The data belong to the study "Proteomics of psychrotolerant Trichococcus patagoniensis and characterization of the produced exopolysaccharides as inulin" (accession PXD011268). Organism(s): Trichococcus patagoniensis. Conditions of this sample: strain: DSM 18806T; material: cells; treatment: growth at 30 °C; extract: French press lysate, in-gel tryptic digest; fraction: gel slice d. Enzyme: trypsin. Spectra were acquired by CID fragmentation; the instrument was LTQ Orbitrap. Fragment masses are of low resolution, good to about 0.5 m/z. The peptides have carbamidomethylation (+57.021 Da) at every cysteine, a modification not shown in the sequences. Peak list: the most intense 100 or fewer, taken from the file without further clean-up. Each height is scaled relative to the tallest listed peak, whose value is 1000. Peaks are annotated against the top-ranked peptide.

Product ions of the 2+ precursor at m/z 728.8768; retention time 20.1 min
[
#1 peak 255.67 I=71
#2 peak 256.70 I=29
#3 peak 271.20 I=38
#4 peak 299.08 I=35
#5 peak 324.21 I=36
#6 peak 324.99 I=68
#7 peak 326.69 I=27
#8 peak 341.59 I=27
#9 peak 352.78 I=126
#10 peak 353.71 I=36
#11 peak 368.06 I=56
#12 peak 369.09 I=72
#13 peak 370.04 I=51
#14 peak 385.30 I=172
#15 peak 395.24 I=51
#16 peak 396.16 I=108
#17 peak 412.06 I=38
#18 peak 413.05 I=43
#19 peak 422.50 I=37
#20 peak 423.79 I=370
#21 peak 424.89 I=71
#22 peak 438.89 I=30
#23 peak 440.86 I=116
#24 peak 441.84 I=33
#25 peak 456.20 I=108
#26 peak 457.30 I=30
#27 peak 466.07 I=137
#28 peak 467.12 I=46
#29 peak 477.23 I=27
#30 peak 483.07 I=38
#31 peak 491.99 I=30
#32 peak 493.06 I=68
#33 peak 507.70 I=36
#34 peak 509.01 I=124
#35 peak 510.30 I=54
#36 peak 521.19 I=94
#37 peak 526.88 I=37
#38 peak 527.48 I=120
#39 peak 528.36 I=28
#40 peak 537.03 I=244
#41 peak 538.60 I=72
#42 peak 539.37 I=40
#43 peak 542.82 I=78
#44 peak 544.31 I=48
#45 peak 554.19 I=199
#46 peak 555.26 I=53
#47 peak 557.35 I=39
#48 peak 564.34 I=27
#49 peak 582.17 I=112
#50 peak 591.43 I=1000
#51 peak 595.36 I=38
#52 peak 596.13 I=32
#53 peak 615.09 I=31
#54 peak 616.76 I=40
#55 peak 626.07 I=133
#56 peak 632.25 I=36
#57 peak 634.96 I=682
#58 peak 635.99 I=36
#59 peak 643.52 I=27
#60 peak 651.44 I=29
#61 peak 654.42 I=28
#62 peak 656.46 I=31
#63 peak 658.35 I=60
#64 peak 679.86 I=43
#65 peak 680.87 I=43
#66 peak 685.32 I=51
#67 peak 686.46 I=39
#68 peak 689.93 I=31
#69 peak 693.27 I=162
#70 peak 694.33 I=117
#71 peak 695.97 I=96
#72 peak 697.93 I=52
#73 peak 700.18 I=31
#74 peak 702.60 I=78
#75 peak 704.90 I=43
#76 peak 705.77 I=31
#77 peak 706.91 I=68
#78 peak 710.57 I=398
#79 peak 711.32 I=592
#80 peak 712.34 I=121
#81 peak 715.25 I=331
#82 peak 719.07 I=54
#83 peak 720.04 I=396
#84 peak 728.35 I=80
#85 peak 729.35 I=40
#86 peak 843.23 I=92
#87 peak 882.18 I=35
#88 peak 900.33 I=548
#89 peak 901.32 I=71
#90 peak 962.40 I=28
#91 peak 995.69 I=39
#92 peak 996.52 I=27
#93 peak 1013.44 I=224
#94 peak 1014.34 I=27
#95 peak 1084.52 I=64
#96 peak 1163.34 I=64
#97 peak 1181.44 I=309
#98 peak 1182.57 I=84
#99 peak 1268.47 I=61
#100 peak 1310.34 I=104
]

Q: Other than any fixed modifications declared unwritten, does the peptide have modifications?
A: No reportable modification.

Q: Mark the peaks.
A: {"658.35": "y_5", "715.25": "y_6", "843.23": "y_7", "900.33": "y_8", "1013.44": "y_9", "1084.52": "y_10", "1181.44": "y_11", "591.43": "y_11++", "1268.47": "y_12", "634.96": "y_12++", "557.35": "b_6", "962.40": "b_10", "1310.34": "b_13", "477.23": "y_4-H2O", "582.17": "b_12++ or y_11-H2O++", "720.04": "precursor-H2O++", "901.32": "y_8 isotope", "1014.34": "y_9 isotope", "1182.57": "y_11 isotope"}

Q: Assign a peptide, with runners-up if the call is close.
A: STSPALGKGYNSFK
Assignment confidence: 0.99